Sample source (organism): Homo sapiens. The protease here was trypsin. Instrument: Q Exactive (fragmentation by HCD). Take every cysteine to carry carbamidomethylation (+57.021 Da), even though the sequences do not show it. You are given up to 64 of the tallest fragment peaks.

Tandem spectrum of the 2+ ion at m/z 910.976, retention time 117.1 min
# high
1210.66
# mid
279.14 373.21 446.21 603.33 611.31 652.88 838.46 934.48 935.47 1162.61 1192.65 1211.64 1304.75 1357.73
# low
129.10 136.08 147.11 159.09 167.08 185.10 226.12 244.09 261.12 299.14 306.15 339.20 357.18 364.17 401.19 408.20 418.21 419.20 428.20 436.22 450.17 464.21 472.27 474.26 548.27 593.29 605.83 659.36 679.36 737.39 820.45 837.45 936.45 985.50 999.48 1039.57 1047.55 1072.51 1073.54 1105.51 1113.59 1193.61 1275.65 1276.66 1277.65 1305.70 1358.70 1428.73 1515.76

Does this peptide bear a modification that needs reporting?
No, none.

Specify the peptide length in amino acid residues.
Its length is 16 residues.

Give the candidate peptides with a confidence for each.
TGFSAFPFELLHTPEK
Probability correct: 99%
Also possible: none in contention

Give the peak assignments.
ion	m/z
y1-H2O	129.10
y1	147.11
b3	306.15
y3	373.21
a5	436.22
b5-H2O	446.21
b5	464.21
y4	474.26
y10^2+	605.83
y5	611.31
y11^2+	679.36
y7-NH3	820.45
y9	1113.59
y10-H2O	1192.65
y10-NH3	1193.61
y10	1210.66
y11	1357.73
y12	1428.73
y13	1515.76

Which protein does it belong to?
Epoxide hydrolase 1 (EPHX1, P07099), residues 396 to 411.

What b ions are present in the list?
b3 and b5.

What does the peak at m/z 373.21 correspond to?
For m/z 373.21, the assignment is y3: the last 3 residues (PEK), charge 1+.